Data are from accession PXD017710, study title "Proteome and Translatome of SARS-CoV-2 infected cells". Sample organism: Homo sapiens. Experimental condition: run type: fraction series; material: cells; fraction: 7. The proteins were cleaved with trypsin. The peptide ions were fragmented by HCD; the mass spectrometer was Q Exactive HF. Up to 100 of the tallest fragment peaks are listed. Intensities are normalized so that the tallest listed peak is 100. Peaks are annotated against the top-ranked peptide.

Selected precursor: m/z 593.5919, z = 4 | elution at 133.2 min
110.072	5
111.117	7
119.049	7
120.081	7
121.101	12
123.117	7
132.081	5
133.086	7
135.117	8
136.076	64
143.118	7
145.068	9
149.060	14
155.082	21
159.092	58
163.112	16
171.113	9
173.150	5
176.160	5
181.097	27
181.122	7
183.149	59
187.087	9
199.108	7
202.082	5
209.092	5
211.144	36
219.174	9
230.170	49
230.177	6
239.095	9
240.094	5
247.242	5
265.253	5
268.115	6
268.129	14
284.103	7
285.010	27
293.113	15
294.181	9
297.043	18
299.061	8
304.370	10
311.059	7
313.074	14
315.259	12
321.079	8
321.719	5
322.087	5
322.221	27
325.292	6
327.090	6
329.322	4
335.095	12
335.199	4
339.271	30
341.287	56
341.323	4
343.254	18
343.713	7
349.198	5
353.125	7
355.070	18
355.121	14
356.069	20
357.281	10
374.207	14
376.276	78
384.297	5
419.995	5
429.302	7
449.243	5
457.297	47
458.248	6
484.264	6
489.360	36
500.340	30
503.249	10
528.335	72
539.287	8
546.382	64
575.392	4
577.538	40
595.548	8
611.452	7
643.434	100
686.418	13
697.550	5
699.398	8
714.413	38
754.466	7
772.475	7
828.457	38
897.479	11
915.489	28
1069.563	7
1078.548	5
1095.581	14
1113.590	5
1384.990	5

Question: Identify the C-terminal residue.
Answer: That is lysine (K).

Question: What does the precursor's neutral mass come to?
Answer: 2370.338 Da; that is (m/z − 1.00728) times 4.

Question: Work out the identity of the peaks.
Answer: 376.276 -> y1 +K(tmt) | 489.360 -> y2 +L | 546.382 -> y3 +G | 643.434 -> y4 +P | 322.221 -> y4(2+) | 772.475 -> y5 +E | 343.254 -> b1 +(tmt)-I | 457.297 -> b2 +N | 528.335 -> b3 +A | 714.413 -> b4 +W | 828.457 -> b5 +N | 915.489 -> b6 +S | 1113.590 -> b8 +PT | 754.466 -> y5-H2O | 897.479 -> b6-H2O | 1095.581 -> b8-H2O | 315.259 -> a1 | 429.302 -> a2 | 500.340 -> a3 | 686.418 -> a4 | 143.118 -> int(GL-CO) | 155.082 -> int(PG) | 171.113 -> int(GL) | 181.097 -> int(PT-H2O) | 183.149 -> int(LP-CO) | 199.108 -> int(PT) | 202.082 -> int(NS) | 211.144 -> int(LP) | 293.113 -> int(YE) | 374.207 -> int(PIY) | 503.249 -> int(PIYE) | 136.076 -> immonium Y | 159.092 -> immonium W | 230.170 -> intact tag

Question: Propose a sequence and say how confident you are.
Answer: (tmt)-INAWNSPTLPIYEPGLK(tmt)
Confidence: secure
Lower-ranked matches: none in contention